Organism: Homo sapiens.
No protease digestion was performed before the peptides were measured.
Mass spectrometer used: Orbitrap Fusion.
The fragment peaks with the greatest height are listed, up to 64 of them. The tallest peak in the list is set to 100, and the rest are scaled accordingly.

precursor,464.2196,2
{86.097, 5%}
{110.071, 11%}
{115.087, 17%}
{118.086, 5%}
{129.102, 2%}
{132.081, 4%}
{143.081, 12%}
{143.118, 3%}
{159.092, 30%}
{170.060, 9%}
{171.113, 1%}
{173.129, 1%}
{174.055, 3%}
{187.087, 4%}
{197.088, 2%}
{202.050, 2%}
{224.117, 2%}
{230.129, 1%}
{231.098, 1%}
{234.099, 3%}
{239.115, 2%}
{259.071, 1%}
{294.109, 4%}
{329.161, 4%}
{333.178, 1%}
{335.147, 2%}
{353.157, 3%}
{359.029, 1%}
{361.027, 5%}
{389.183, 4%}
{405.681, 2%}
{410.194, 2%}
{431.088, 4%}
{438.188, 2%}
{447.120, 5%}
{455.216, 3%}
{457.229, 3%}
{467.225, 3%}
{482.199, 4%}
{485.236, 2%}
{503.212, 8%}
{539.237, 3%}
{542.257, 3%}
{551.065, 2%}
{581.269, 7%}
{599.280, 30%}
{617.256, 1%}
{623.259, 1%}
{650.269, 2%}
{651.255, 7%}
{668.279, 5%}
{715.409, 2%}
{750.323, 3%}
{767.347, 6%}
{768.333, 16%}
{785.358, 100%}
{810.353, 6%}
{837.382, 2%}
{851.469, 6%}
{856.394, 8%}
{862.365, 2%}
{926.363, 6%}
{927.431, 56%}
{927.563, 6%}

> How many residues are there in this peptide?
It has 9 residues.

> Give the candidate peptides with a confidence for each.
1. AAWGGHTEV - 0.99

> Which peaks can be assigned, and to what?
H immonium 110.071
a_2 115.087
y_1 118.086
b_2 143.081
W immonium 159.092
internal TE 231.098
internal HT 239.115
b_3 329.161
internal GGHT 353.157
b_8^2 405.681
internal WGGH 438.188
precursor-H2O^2 455.216
y_4-H2O 467.225
y_4 485.236
y_5 542.257
y_6-H2O 581.269
y_6 599.280
y_7-H2O 767.347
y_7 785.358
b_8 810.353
y_8 856.394
precursor 927.431